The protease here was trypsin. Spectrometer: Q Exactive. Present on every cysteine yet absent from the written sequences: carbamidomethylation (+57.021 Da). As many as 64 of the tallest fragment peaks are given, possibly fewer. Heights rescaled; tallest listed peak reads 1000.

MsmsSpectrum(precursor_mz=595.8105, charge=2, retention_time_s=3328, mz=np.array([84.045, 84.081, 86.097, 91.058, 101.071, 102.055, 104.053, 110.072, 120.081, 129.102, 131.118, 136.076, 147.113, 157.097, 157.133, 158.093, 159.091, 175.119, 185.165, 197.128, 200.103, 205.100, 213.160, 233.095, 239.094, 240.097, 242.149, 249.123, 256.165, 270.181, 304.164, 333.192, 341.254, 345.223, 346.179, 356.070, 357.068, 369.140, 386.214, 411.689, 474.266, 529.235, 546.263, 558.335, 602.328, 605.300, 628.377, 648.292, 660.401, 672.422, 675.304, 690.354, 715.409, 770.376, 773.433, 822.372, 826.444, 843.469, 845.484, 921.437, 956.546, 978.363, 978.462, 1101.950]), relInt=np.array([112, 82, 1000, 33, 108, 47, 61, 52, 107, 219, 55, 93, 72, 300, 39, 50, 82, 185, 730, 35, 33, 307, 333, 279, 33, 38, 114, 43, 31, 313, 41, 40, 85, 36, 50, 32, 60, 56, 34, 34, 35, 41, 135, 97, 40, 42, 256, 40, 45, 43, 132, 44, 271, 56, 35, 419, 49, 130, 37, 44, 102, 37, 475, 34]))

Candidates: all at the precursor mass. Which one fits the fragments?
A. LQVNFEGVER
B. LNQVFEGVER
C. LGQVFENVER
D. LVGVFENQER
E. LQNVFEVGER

D, peptide LVGVFENQER.

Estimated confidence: very strong
Ions assigned: immonium E-H2O = 84.045; immonium L/I = 86.097; immonium Q = 101.071; immonium E = 102.055; immonium F = 120.081; internal VG-CO = 129.102; internal VG = 157.097; y1-NH3 = 158.093; y1 = 175.119; a2 = 185.165; b2 = 213.160; internal VGV = 256.165; b3 = 270.181; y2 = 304.164; y6++ = 411.689; y4-NH3 = 529.235; y4 = 546.263; y5 = 675.304; y6 = 822.372; y7 = 921.437; y8 = 978.462